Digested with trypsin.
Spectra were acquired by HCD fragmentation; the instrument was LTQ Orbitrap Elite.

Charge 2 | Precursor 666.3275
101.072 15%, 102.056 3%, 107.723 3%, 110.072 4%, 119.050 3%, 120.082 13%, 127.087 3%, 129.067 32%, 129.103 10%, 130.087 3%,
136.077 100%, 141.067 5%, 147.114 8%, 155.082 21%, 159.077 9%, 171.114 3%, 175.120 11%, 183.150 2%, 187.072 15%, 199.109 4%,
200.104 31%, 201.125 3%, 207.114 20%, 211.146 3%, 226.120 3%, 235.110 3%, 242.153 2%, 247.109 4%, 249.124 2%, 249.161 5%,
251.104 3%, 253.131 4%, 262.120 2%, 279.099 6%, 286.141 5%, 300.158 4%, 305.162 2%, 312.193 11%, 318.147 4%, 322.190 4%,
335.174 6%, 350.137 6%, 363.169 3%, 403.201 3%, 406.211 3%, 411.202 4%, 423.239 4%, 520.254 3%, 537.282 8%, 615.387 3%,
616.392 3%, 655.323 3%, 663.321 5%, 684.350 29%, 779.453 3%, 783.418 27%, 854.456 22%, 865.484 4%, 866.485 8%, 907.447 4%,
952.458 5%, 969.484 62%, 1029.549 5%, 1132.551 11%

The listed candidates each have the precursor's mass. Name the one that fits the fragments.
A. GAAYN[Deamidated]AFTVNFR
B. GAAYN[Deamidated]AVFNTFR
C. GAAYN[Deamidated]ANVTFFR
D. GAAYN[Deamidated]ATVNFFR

Option: B; peptide: GAAYN[Deamidated]AVFNTFR. b and y ions that find a matching peak: 9 for A, 12 for B, 9 for C and 9 for D.

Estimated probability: 99%
Fragment ions: 175.120 [y1], 322.190 [y2], 423.239 [y3], 537.282 [y4], 684.350 [y5], 783.418 [y6], 854.456 [y7], 969.484 [y8], 1132.551 [y9], 129.067 [b2], 200.104 [b3], 363.169 [b4], 305.162 [y2-NH3], 406.211 [y3-NH3], 520.254 [y4-NH3], 952.458 [y8-NH3], 101.072 [a2], 335.174 [a4], 159.077 [internal-N[Deamidated]A-CO], 171.114 [internal-AV], 187.072 [internal-N[Deamidated]A], 207.114 [internal-AY-CO], 235.110 [internal-AY], 249.124 [internal-TF], 251.104 [internal-YN[Deamidated]-CO], 262.120 [internal-FN], 279.099 [internal-YN[Deamidated]], 286.141 [internal-N[Deamidated]AV], 350.137 [internal-AYN[Deamidated]], 120.082 [immonium F], 136.077 [immonium Y]